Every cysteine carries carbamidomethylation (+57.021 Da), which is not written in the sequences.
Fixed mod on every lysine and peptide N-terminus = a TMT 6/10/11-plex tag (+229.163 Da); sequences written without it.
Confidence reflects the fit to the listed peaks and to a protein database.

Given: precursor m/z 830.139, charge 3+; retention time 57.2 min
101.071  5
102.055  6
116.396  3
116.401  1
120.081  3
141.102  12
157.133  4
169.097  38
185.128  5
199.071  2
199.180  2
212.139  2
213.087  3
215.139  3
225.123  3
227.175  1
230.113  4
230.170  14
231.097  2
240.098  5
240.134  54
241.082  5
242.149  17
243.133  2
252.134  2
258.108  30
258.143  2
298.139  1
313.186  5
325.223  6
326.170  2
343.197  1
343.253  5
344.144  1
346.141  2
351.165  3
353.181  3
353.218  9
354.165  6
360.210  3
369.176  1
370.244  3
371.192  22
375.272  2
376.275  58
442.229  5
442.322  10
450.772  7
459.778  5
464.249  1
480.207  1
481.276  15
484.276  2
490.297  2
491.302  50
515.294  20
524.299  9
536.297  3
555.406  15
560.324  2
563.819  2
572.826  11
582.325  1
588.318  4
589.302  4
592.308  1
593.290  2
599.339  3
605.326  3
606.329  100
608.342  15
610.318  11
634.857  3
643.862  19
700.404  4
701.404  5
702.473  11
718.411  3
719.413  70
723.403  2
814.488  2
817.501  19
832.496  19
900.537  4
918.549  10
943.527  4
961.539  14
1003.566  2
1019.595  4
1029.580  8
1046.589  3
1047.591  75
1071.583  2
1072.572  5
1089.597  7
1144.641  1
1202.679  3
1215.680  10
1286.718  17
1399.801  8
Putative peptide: LVLFDTEPAALQEILN(+0.98)DK, probability 99%
PTMs: deamidation on N16; Molecular formula: C108[13C]8H188N22[15N]2O35; Theoretical neutral mass: 2487.3878 Da; Intensity explained: 84%; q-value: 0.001; Order not fixed by the main ion series: none
Interpreted peaks: immonium Q (101.071), immonium E (102.055), immonium F (120.081), PA-CO internal (141.102), AL-CO internal (157.133), PA internal (169.097), AL internal (185.128), IL-CO internal (199.180), TE-H2O internal (213.087), EI-CO internal (215.139), EI-H2O internal (225.123), IL internal (227.175), QE-CO internal (230.113), cleaved tag (230.170), TE internal (231.097), QE-H2O internal (240.098), PAA internal (240.134), LQ internal (242.149), EI internal (243.133), QE internal (258.108), EPA internal (298.139), ALQ internal (313.186), b1 (343.253), LN(+0.98)D internal (344.144), LQE-H2O internal (353.181), PAAL internal (353.218), y4++ (360.210), EPAA internal (369.176), LQE internal (371.192), y1 (376.275), ALQE internal (442.229), b2 (442.322), y6++ (481.276), LQEI internal (484.276), y2 (491.302), y7-H2O++ (536.297), b3 (555.406), y3-H2O (588.318), y3-NH3 (589.302), y3 (606.329), PAALQE internal (610.318), y4-H2O (701.404), b4 (702.473), y4 (719.413), y5-H2O (814.488), b5 (817.501), y5 (832.496), b6-H2O (900.537), b6 (918.549), y6-H2O (943.527), y6 (961.539), a7 (1019.595), b7-H2O (1029.580), b7 (1047.591), y7-H2O (1071.583), y7-NH3 (1072.572), y7 (1089.597), b8 (1144.641), y8 (1202.679), b9 (1215.680), b10 (1286.718), b11 (1399.801)

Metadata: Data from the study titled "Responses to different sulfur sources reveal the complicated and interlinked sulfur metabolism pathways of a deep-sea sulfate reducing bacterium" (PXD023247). The origin of the sample is Oceanidesulfovibrio marinus. Conditions of this sample: run type: fraction series; strain: CS1; material: cells. Digestion: trypsin. MS/MS on Q Exactive Plus, fragmentation by HCD.